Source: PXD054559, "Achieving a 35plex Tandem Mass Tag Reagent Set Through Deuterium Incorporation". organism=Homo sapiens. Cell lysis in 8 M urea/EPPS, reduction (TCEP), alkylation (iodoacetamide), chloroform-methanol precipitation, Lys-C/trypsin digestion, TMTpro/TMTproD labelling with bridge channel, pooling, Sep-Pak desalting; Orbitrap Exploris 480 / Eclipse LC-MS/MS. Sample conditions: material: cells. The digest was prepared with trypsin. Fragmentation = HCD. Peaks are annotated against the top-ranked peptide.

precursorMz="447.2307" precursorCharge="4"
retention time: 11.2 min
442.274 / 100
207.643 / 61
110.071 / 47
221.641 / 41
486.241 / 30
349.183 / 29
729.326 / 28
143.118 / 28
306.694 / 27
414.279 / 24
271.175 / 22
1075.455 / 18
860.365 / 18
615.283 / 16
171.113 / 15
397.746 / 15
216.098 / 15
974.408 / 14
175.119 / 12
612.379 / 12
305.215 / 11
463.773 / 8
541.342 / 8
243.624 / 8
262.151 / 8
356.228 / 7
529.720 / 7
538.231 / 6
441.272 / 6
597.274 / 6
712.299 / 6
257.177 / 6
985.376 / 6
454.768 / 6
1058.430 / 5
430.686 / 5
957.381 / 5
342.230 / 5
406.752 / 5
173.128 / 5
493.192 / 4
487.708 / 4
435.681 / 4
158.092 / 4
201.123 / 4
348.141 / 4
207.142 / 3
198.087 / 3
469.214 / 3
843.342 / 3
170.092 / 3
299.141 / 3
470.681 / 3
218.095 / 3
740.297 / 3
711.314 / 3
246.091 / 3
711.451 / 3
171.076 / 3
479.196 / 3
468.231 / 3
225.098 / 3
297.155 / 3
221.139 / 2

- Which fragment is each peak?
  y1 +R = 175.119, y2 +S = 262.151, y3 +S = 349.183, y4 +H = 486.241, y4^2 = 243.624, y5 +E = 615.283, y6 +N = 729.326, y7 +M = 860.365, y7^2 = 430.686, y8 +N = 974.408, y8^2 = 487.708, y9 +T = 1075.455, y9^2 = 538.231, b1 +[+304.2071]-H = 442.274, b1^2 = 221.641, b2 +V = 541.342, b2^2 = 271.175, b3 +A = 612.379, b3^2 = 306.694, b4 +V = 711.451, b4^2 = 356.228, b5^2 +T = 406.752, b6^2 +N = 463.773, y1-NH3 = 158.092, y4-H2O = 468.231, y4-NH3 = 469.214, y5-H2O = 597.274, y5-H2O^2 = 299.141, y6-H2O = 711.314, y6-NH3 = 712.299, y7-NH3 = 843.342, y8-NH3 = 957.381, y8-NH3^2 = 479.196, y9-NH3 = 1058.430, y9-NH3^2 = 529.720, b5-H2O^2 = 397.746, b6-H2O^2 = 454.768, a1 = 414.279, internal VA-CO = 143.118, internal VA = 171.113, internal VT-CO = 173.128, internal TN-H2O = 198.087, internal VT = 201.123, internal TN = 216.098, internal NM-CO = 218.095, internal HS = 225.098, internal NM = 246.091, immonium H = 110.071, tag ion = 305.215

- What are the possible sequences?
  * [+304.2071]-HVAVTNMNEHSSR (firm, 99%)

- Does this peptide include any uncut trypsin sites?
  Missed sites: 0.

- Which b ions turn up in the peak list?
  b1, b2, b3, b4, b5 and b6.

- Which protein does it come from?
  Kinesin-1 heavy chain (KIF5B, P33176), residues 191 to 203; number of other genes with the same peptide: 2.

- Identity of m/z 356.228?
  m/z 356.228 corresponds to b4^2, i.e. the first 4 residues (HVAV), charge 2+.